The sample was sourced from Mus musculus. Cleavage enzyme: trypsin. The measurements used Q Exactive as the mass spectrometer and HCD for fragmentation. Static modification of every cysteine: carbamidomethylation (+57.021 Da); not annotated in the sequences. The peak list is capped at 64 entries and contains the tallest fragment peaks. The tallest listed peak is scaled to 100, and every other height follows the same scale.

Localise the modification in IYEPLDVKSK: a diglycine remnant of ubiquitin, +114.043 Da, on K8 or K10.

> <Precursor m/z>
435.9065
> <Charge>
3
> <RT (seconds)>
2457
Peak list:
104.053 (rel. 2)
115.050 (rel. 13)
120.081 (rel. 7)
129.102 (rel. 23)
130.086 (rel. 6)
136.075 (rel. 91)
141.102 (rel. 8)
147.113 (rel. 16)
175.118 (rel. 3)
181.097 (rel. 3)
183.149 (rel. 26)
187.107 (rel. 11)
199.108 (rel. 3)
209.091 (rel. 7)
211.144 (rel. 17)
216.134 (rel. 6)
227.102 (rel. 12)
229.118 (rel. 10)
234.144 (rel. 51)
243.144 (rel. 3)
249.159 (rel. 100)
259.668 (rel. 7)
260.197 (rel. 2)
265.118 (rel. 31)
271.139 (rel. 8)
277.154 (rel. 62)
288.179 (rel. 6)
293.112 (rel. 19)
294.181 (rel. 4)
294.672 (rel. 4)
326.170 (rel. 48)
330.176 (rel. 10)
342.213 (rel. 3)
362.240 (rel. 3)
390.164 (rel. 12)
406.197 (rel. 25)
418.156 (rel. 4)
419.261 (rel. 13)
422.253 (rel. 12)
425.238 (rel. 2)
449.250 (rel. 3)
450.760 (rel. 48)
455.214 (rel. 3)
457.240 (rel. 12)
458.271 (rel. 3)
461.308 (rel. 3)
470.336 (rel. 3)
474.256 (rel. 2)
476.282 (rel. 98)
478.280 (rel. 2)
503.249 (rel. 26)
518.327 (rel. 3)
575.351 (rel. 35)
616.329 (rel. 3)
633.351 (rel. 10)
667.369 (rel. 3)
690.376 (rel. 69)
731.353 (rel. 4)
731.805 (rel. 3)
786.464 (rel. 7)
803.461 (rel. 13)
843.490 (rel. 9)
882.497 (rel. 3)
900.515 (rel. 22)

The site is K8, that is, IYEPLDVK[GG]SK. The observation of y1 at 147.113 and y2 at 234.144 is consistent with K8 and inconsistent with K10.

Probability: 0.99
Explained peaks:
129.102	y1-H2O
130.086	y1-NH3
136.075	Imm-Y
147.113	y1
183.149	int. PL-CO
199.108	int. EP-CO
209.091	int. EP-H2O
211.144	int. PL
216.134	y2-H2O
227.102	int. EP
229.118	int. LD
234.144	y2
249.159	a2
265.118	int. YE-CO
277.154	b2
288.179	y4^2
293.112	int. YE
326.170	int. PLD
330.176	int. K[GG]S
342.213	int. VK[GG]
390.164	int. YEP
406.197	b3
425.238	int. PLDV
450.760	y7^2
455.214	int. EPLD
457.240	int. DVK[GG]
458.271	y3-H2O
476.282	y3
503.249	b4
575.351	y4
616.329	b5
690.376	y5
731.353	b6
803.461	y6
882.497	y7-H2O
900.515	y7